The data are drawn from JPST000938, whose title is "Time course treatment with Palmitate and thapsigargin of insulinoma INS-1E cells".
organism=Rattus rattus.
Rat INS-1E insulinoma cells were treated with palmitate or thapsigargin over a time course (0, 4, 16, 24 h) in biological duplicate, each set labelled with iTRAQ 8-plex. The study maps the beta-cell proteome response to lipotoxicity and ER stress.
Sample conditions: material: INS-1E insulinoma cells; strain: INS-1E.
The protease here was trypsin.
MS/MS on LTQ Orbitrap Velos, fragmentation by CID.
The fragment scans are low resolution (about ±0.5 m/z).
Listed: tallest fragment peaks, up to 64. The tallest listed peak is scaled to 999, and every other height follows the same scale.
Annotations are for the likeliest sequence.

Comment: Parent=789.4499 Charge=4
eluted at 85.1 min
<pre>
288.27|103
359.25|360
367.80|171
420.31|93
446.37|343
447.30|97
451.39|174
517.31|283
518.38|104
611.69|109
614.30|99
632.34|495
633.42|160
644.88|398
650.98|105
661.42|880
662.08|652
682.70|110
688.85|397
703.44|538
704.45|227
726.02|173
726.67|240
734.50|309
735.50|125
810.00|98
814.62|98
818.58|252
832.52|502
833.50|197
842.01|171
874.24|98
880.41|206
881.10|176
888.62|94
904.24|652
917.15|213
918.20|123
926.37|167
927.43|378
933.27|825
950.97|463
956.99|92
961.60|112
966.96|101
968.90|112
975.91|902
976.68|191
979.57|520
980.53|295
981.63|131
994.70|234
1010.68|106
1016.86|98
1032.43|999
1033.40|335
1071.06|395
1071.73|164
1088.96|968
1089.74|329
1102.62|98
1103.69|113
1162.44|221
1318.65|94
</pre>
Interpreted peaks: 288.27 = y2 +LR; 359.25 = y3 +A; 446.37 = y4 +S; 517.31 = y5 +A; 632.34 = y6 +D; 703.44 = y7 +A; 832.52 = y8 +E; 979.57 = y9 +F; 661.42 = b7++; 926.37 = b12++; 975.91 = b13++ +V; 1032.43 = b14++ +L; 1088.96 = b15++ +L; 1162.44 = b16++ +F; 961.60 = y9-H2O; 917.15 = b12-H2O++; 447.30 = y4 13C; 518.38 = y5 13C; 633.42 = y6 13C; 704.45 = y7 13C; 833.50 = y8 13C; 980.53 = y9 13C
Best hit: [+304.2054]-LGSLTLK[+304.2054]PEDSTVLLFEADASALR
Est. probability: 99%
Modifications: an iTRAQ 8-plex tag on the N-terminus and an iTRAQ 8-plex tag on K7 | Chemical formula: C127[13C]14H236N34[15N]2O44 | Monoisotopic mass: 3153.7747 Da | Precursor error: -1.3 ppm | Matched intensity: 48% | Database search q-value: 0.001 | Stretches of unproven order: L1-K7, P8-T12, L23-R24